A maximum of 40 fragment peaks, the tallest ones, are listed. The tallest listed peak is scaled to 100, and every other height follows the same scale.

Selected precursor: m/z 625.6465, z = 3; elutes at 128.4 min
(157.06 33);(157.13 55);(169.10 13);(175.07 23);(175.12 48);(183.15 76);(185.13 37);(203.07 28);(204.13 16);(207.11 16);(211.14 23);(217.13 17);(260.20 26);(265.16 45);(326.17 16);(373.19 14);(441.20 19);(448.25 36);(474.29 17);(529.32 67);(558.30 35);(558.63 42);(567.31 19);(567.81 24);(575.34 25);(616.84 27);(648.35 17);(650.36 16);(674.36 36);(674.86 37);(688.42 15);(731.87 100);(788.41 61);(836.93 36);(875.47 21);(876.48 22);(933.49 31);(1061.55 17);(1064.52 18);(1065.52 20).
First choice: SDPLDDVFSALADPTRR [0.99]
Elemental formula: C80H127N23O29; Error: +0.4 ppm; Cleavages seen: 8 of 16; Protein: Transcriptional regulator, ArsR family (SPO3238, Q5LNG7); Precursor neutral mass: 1873.918 Da
Assignments:
175.12: y(1)
529.32: y(4)
265.16: y(4)^2
567.31: y(10)^2
616.84: y(11)^2
674.36: y(12)^2
731.87: y(13)^2
788.41: y(14)^2
836.93: y(15)^2
203.07: b(2)
558.30: y(10)-H2O^2
175.07: a(2)
157.13: internal-AL-CO
183.15: internal-PL-CO
185.13: internal-AL
211.14: internal-PL
326.17: internal-DPL
441.20: internal-DPLD
567.81: y(10)^2 M+1
674.86: y(12)^2 M+1
Likely also present: VADNITAMSDGNLTVDLK, 3+, precursor 626.32. Ions: y(2) 260.20, y(4) 474.29, y(5) 575.34, y(6) 688.42, y(10) 1061.55

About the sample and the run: The study's record names Alteromonas macleodii and Ruegeria pomeroyi DSS-3. Experimental condition: strain: DSS-3; material: cells; medium: acetate. Cleaved with trypsin. Mass spectrometer used: Orbitrap Fusion.